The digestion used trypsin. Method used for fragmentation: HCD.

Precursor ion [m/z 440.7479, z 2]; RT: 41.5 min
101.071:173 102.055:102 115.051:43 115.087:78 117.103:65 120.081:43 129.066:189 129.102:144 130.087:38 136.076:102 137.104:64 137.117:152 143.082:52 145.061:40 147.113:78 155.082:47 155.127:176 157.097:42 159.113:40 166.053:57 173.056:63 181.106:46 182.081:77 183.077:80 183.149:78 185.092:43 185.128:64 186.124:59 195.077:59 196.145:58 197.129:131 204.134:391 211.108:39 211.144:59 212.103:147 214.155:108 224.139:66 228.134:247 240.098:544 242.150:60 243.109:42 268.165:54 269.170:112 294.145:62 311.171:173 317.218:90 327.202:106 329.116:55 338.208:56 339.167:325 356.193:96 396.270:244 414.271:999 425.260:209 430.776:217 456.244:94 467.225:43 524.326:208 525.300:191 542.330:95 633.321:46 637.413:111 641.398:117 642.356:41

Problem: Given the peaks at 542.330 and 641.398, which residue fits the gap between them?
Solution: Spacing 99.068 -> valine (V), residue mass 99.068.

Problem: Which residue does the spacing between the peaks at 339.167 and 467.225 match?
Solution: The difference is 128.058, which corresponds to glutamine (Q), residue mass 128.059.

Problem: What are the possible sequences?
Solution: [Gln->pyro-Glu]-QQVQPLGK (confidence 0.99)

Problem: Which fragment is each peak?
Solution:
101.071 imm Q
129.102 y_1-H2O
130.087 y_1-NH3
147.113 y_1
183.149 PL-CO internal
186.124 y_2-H2O
204.134 y_2
211.144 PL internal
212.103 a_2
228.134 QV internal
240.098 b_2
268.165 PLG internal
311.171 a_3
317.218 y_3
339.167 b_3
356.193 QVQ internal
414.271 y_4
467.225 b_4
525.300 y_5-NH3
542.330 y_5
641.398 y_6

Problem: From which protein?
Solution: Coiled-coil domain-containing protein 137 (CCDC137, Q6PK04), residues 27 to 34.

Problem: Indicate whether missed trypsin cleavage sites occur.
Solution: Zero missed sites.